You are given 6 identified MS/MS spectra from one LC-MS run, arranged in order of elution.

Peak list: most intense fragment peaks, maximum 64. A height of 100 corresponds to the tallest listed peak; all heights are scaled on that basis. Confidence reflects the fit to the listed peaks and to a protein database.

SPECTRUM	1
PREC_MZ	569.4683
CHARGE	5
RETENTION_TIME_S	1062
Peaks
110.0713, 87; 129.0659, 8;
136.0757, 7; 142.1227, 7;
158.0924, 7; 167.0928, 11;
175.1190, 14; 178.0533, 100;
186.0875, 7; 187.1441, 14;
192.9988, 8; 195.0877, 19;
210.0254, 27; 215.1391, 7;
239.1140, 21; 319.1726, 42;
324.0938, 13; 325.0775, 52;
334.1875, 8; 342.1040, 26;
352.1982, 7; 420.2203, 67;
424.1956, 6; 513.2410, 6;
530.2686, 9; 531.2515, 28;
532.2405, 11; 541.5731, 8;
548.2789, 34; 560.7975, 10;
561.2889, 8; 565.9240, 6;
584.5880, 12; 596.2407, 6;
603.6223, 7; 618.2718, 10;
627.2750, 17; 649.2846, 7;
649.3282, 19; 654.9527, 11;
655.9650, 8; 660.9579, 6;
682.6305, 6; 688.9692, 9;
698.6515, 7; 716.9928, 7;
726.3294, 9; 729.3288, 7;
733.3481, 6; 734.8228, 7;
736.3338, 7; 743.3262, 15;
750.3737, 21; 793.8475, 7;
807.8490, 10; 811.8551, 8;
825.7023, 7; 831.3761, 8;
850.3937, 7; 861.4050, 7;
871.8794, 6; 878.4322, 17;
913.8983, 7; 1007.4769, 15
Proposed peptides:
1) ITHGQTGDTTRHSYSGHEQTTQTGSR | firm, 99%
Peak assignments: 110.0713 = immonium H | 420.2203 = y4 | 319.1726 = y3 | 548.2789 = y5 | 531.2515 = y5-NH3 | 239.1140 = internal-TH | 750.3737 = y7 | 649.3282 = y6 | 195.0877 = internal-HG | 878.4322 = y8 | 1007.4769 = y9 | 187.1441 = a2 | 175.1190 = y1 | 167.0928 = internal-HG-CO | 530.2686 = y5-H2O | 726.3294 = y13^2 | 334.1875 = b3-H2O | 831.3761 = y23^3 | 655.9650 = b18^3 | 186.0875 = internal-GQ | 352.1982 = b3 | 136.0757 = immonium Y | 698.6515 = b19^3 | 716.9928 = y19^3 | 158.0924 = y1-NH3 | 215.1391 = b2 | 850.3937 = b16^2 | 733.3481 = y7-NH3 | 424.1956 = internal-THGQ

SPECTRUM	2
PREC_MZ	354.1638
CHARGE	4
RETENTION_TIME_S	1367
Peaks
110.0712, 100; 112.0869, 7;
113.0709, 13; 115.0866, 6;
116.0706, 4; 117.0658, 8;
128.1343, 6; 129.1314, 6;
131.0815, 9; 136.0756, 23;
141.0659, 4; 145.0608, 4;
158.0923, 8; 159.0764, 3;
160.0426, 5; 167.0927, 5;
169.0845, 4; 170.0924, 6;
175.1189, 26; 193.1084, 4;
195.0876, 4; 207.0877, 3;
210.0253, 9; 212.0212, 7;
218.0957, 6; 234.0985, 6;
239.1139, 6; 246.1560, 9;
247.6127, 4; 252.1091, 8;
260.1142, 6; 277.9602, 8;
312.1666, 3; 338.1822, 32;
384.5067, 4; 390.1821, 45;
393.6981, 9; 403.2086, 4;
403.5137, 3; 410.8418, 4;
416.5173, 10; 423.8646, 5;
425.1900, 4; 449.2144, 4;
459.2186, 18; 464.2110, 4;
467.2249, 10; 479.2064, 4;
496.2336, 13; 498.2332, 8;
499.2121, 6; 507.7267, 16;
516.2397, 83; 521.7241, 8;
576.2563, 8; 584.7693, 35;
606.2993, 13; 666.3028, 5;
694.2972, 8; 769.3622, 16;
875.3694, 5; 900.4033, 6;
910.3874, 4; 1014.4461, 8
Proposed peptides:
1) SGTHNMYREYR | firm, 99%
Peak assignments: 110.0712 = immonium H | 516.2397 = y7^2 | 390.1821 = y8^3 | 584.7693 = y8^2 | 338.1822 = y2 | 175.1189 = y1 | 136.0756 = immonium Y | 459.2186 = y6^2 | 769.3622 = y5-NH3 | 507.7267 = y7-NH3^2 | 606.2993 = y4-NH3 | 467.2249 = y3 | 131.0815 = internal-GT-CO | 393.6981 = y5^2 | 576.2563 = y8-NH3^2 | 117.0658 = a2 | 252.1091 = internal-HN | 1014.4461 = y7-NH3 | 158.0923 = y1-NH3 | 112.0869 = immonium R-NH3 | 239.1139 = internal-TH | 900.4033 = y6-NH3 | 423.8646 = y9^3 | 449.2144 = y3-H2O | 141.0659 = internal-GT-H2O | 145.0608 = b2 | 312.1666 = y4^2 | 159.0764 = internal-GT

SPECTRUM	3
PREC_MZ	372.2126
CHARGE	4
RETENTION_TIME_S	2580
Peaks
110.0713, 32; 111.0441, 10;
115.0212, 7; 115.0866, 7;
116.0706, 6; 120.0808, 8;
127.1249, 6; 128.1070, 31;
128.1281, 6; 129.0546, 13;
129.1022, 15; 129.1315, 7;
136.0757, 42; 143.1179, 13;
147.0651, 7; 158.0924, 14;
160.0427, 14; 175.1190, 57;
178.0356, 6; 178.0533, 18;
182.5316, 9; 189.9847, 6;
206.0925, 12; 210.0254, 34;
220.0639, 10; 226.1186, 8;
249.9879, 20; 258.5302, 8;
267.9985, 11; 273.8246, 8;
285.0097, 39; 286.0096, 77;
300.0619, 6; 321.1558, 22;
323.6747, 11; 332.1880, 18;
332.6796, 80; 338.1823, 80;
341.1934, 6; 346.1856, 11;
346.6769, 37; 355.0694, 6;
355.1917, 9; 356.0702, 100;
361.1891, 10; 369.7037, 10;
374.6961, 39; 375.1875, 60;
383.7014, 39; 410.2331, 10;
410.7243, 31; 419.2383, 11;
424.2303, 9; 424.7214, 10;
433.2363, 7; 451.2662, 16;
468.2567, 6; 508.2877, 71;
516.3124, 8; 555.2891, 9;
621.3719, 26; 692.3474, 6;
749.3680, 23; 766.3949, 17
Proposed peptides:
1) QTVRSHGVLGLYR | firm, 99%
Peak assignments: 338.1823 = y2 | 508.2877 = y4 | 375.1875 = b7-NH3^2 | 175.1190 = y1 | 136.0757 = immonium Y | 383.7014 = b7^2 | 374.6961 = b7-H2O^2 | 346.6769 = b6-NH3^2 | 110.0713 = immonium H | 621.3719 = y5 | 749.3680 = b7-NH3 | 321.1558 = y2-NH3 | 766.3949 = b7 | 451.2662 = y3 | 158.0924 = y1-NH3 | 346.1856 = b6-H2O^2 | 424.7214 = b8-NH3^2 | 355.1917 = b6^2 | 555.2891 = b5-NH3 | 424.2303 = b8-H2O^2 | 433.2363 = b8^2 | 468.2567 = b4-NH3 | 692.3474 = b6-NH3

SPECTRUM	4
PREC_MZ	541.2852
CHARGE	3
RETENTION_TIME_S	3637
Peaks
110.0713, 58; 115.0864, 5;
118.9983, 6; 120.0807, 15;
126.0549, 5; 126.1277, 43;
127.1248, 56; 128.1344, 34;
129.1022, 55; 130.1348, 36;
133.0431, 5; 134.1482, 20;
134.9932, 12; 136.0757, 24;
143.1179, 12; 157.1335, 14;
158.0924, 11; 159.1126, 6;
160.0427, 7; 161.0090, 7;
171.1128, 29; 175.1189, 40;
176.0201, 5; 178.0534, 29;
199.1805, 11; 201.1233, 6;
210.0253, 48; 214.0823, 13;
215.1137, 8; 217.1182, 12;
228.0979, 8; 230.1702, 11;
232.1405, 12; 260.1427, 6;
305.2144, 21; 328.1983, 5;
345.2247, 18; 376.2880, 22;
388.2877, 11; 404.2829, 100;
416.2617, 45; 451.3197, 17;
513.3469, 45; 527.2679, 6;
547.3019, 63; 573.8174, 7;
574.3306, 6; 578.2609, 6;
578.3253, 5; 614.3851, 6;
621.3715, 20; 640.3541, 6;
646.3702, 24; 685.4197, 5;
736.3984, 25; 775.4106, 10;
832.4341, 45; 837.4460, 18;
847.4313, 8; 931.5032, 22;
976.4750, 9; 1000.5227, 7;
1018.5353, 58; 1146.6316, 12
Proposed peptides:
1) IGSSMKSVGEVMAIGR | firm, 99%
Peak assignments: 547.3019 = y5 | 1018.5353 = y10 | 832.4341 = y8 | 416.2617 = y4 | 175.1189 = y1 | 171.1128 = b2 | 646.3702 = y6 | 931.5032 = y9 | 345.2247 = y3 | 1146.6316 = y11 | 143.1179 = a2 | 232.1405 = y2 | 158.0924 = y1-NH3 | 775.4106 = y7 | 976.4750 = b10 | 847.4313 = b9 | 215.1137 = y2-NH3 | 1000.5227 = y10-H2O | 573.8174 = y11^2 | 328.1983 = y3-NH3

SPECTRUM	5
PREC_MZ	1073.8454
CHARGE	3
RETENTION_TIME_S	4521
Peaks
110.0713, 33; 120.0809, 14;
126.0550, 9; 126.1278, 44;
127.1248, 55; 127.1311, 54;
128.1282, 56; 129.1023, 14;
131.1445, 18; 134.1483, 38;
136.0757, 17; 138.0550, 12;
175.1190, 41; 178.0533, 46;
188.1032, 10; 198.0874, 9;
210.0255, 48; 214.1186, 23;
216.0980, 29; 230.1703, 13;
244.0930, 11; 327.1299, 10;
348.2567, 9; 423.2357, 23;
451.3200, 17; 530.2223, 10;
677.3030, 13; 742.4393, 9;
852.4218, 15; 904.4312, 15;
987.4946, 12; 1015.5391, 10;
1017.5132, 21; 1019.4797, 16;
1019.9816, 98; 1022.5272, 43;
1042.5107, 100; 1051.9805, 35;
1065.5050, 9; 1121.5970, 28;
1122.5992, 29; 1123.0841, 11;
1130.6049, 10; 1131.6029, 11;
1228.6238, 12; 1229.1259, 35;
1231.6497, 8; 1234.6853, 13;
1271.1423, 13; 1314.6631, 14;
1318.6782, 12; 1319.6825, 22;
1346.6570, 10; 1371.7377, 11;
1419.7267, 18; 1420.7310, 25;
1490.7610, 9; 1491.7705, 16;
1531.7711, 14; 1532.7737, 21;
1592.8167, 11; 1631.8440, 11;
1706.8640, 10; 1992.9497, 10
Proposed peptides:
1) NTDQASM[+15.9949]PDNTAAQKVC[+57.0215]HLVGINVTDFTR | good, 90%
Peak assignments: 1022.5272 = y9 | 175.1190 = y1 | 1229.1259 = y22^2+i | 110.0713 = immonium H | 1122.5992 = y10+i | 216.0980 = b2 | 1121.5970 = y10 | 423.2357 = y3 | 1532.7737 = y13+i | 852.4218 = y7 | 1531.7711 = y13 | 120.0809 = immonium F | 1234.6853 = y11 | 1228.6238 = y22^2 | 1371.7377 = y12 | 188.1032 = a2 | 530.2223 = b5 | 327.1299 = internal-PDN | 198.0874 = b2-H2O

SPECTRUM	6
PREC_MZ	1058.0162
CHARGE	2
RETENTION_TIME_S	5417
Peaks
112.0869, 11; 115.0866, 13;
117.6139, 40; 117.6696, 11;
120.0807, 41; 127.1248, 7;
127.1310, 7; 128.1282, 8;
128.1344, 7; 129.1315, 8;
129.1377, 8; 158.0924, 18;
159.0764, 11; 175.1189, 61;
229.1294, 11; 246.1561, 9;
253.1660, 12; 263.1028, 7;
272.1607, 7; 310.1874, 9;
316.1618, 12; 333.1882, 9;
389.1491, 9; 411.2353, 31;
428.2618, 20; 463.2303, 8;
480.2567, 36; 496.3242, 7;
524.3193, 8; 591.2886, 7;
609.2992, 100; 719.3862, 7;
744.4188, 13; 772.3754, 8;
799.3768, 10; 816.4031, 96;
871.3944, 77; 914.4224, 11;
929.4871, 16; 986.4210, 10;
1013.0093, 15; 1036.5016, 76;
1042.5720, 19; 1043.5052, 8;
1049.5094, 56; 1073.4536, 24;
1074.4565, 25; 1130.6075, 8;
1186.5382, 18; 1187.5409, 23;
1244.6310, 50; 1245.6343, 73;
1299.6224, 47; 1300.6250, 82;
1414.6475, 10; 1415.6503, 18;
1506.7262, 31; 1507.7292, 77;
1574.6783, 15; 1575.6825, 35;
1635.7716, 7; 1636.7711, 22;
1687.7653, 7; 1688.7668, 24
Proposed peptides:
1) TGLRIC[+57.0215]DLLSDFDEFSAR | firm, 99%
Peak assignments: 609.2992 = y5 | 816.4031 = b7 | 871.3944 = y7 | 1245.6343 = b11+i | 175.1189 = y1 | 1244.6310 = b11 | 1299.6224 = y11 | 120.0807 = immonium F | 480.2567 = y4 | 411.2353 = b4-NH3 | 1506.7262 = b13 | 1074.4565 = y9+i | 1073.4536 = y9 | 1187.5409 = y10+i | 428.2618 = b4 | 1042.5720 = b9 | 1186.5382 = y10 | 158.0924 = y1-NH3 | 929.4871 = b8 | 1574.6783 = y13 | 316.1618 = y3-NH3 | 229.1294 = y2-NH3 | 112.0869 = immonium R-NH3 | 159.0764 = b2 | 799.3768 = b7-NH3 | 1414.6475 = y12 | 986.4210 = y8 | 246.1561 = y2 | 333.1882 = y3 | 389.1491 = internal-IC[+57.0215]D | 463.2303 = y4-NH3 | 524.3193 = b5-NH3 | 591.2886 = y5-H2O | 272.1607 = b3 | 263.1028 = internal-DF | 1687.7653 = y14 | 1635.7716 = b14

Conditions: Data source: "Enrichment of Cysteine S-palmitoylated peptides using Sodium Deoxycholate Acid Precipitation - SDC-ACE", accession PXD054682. The study's record names Acyrthosiphon pisum and Mus musculus. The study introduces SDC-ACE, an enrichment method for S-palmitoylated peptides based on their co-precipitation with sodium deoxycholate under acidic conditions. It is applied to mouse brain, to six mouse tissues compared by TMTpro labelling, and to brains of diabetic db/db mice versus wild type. Sample details: material: tissue membrane protein fraction (pooled TMT mix of six tissues); tmt channels: kidney, heart, brain, liver, brown adipose tissue, white adipose tissue (2 replicates each), tissue mixture; extract: SDC-ACE enriched de-palmitoylated peptides; method: TMTpro labelling, high pH RP fractionation, Orbitrap Exploris 480, HCD; fraction: high pH fraction 02. Protein digestion was performed with trypsin. Fragmentation technique: HCD.